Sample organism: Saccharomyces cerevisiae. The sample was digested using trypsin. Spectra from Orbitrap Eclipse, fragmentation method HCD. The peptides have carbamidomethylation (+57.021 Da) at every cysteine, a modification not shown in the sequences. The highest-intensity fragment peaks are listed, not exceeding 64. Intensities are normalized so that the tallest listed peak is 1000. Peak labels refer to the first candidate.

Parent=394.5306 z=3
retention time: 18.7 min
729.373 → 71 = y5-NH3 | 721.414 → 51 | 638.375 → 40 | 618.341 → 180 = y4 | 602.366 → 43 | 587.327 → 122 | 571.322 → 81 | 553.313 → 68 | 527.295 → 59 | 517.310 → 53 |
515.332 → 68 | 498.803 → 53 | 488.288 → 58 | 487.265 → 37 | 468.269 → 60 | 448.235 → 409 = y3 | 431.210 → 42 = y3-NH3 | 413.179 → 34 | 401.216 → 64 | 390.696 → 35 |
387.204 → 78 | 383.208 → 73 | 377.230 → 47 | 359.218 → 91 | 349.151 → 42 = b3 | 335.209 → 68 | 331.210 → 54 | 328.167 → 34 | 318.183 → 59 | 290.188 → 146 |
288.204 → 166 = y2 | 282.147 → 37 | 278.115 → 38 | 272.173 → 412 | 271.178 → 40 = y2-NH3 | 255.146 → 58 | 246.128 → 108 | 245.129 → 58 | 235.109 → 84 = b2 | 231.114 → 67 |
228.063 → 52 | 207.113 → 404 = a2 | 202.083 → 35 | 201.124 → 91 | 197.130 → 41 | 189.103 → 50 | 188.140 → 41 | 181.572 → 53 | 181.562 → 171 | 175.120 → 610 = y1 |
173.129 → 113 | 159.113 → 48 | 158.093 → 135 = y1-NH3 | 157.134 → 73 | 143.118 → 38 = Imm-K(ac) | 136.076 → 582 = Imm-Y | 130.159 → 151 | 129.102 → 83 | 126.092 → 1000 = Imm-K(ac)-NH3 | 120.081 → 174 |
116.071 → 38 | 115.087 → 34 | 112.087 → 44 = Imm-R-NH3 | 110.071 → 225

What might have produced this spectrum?
AYNSQK[Acetyl]CIR
Confidence: 0.99

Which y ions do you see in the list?
y1, y2, y3 and y4.

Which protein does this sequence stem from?
Alanine--tRNA ligase, mitochondrial (ALA1, P40825), residues 98 to 106.

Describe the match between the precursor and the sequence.
The theoretical m/z is 394.5292, which gives an error of +3.4 ppm.

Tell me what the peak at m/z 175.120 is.
The peak at m/z 175.120 belongs to y1, i.e. the last residue (R), charge 1+.